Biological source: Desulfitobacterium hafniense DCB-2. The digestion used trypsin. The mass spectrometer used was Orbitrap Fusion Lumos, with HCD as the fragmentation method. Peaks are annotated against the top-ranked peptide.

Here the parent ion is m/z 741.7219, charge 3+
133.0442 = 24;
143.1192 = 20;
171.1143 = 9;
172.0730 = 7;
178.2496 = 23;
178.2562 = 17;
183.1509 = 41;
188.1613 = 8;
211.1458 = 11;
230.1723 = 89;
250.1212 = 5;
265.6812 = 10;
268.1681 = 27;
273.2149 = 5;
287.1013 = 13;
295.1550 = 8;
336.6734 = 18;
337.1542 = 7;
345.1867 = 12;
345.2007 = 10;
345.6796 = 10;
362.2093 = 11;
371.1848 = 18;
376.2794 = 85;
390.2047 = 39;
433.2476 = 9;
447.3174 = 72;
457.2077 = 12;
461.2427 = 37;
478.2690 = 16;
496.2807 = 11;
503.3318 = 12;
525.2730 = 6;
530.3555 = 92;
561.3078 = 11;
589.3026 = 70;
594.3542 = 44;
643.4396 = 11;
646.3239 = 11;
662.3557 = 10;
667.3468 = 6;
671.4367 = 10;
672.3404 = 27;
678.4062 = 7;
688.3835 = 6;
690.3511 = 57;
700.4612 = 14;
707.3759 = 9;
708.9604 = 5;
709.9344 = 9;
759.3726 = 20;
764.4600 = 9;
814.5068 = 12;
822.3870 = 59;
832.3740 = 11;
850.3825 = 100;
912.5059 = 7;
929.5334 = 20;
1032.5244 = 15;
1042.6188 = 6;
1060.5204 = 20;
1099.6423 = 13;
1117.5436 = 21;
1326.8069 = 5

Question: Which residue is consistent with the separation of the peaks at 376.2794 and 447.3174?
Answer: Observed difference: 71.0380. Matching residue: alanine (A). Residue mass: 71.0371.

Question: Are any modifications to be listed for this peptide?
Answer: Yes. Modification list: a TMT 6/10/11-plex tag on the N-terminus, carbamidomethylation on C1, carbamidomethylation on C5, oxidation on M14 and a TMT 6/10/11-plex tag on K16.

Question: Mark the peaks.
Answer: 376.28: y1 +K(+229.16), 447.32: y2 +A, 594.35: y3 +M(+15.99), 764.46: y5 +GI, 390.20: b1 +(+229.16)-C(+57.02), 461.24: b2 +A, 589.30: b3 +Q, 690.35: b4 +T, 850.38: b5 +C(+57.02), 1060.52: b7 +PL, 1117.54: b8 +G, 530.36: y3-64, 643.44: y4-64, 700.46: y5-64, 814.51: y6-64, 929.53: y7-64, 1042.62: y8-64, 1099.64: y9-64, 672.34: b4-18, 832.37: b5-18, 362.21: a1, 433.25: a2, 561.31: a3, 662.36: a4, 822.39: a5, 1032.52: a7, 143.12: internal-LG-28, 171.11: internal-LG, 172.07: internal-NG, 183.15: internal-PL-28, 211.15: internal-PL, 268.17: internal-PLG, 287.10: internal-DNG, 496.28: internal-PLGLD, 133.04: immonium C(cam), 230.17: whole tag

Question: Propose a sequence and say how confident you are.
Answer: (+229.16)-C(+57.02)AQTC(+57.02)PLGLDNGIM(+15.99)AK(+229.16) (near certain)

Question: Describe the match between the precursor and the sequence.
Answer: The calculated m/z is 741.7161, so the error is +7.9 ppm.

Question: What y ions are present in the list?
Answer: y1, y2, y3 and y5.